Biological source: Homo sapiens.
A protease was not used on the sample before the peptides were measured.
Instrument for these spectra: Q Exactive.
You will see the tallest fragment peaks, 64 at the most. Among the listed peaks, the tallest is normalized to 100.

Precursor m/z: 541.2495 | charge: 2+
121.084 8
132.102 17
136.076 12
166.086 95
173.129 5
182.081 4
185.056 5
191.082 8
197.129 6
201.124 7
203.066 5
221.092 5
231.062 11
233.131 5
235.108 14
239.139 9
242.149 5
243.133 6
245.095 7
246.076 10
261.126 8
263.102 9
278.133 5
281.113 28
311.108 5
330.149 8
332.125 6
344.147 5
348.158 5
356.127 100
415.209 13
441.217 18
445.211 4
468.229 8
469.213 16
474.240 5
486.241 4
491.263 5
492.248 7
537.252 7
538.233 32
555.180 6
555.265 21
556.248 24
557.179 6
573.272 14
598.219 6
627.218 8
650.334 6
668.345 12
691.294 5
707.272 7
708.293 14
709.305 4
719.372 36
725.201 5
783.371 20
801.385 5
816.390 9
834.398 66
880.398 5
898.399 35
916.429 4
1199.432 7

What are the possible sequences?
{"QPM[Oxidation]LSLDDF": 0.99}

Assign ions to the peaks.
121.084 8 n/a
132.102 17 n/a
136.076 12 n/a
166.086 95 y1
173.129 5 internal LS-CO
182.081 4 n/a
185.056 5 n/a
191.082 8 n/a
197.129 6 n/a
201.124 7 internal LS
203.066 5 internal DD-CO
221.092 5 n/a
231.062 11 internal DD
233.131 5 internal M[Oxidation]L-CO
235.108 14 n/a
239.139 9 n/a
242.149 5 n/a
243.133 6 n/a
245.095 7 internal PM[Oxidation]
246.076 10 n/a
261.126 8 internal M[Oxidation]L
263.102 9 y2-H2O
278.133 5 n/a
281.113 28 y2
311.108 5 n/a
330.149 8 internal M[Oxidation]LS-H2O
332.125 6 n/a
344.147 5 internal LDD
348.158 5 internal M[Oxidation]LS
356.127 100 b3-NH3
415.209 13 n/a
441.217 18 n/a
445.211 4 internal PM[Oxidation]LS
468.229 8 b4-H2O
469.213 16 b4-NH3
474.240 5 n/a
486.241 4 b4
491.263 5 n/a
492.248 7 n/a
537.252 7 n/a
538.233 32 n/a
555.180 6 n/a
555.265 21 b5-H2O
556.248 24 b5-NH3
557.179 6 n/a
573.272 14 b5
598.219 6 n/a
627.218 8 n/a
650.334 6 n/a
668.345 12 b6-H2O
691.294 5 n/a
707.272 7 n/a
708.293 14 n/a
709.305 4 n/a
719.372 36 n/a
725.201 5 n/a
783.371 20 b7-H2O
801.385 5 b7
816.390 9 n/a
834.398 66 n/a
880.398 5 n/a
898.399 35 b8-H2O
916.429 4 n/a
1199.432 7 n/a

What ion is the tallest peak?
Identity of m/z 356.127: b3-NH3 - the first 3 residues (QPM), charge 1+ after loss of ammonia.

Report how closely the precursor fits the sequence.
By calculation the m/z is 541.2472, which means an error of +4.3 ppm.

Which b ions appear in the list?
b4, b5 and b7.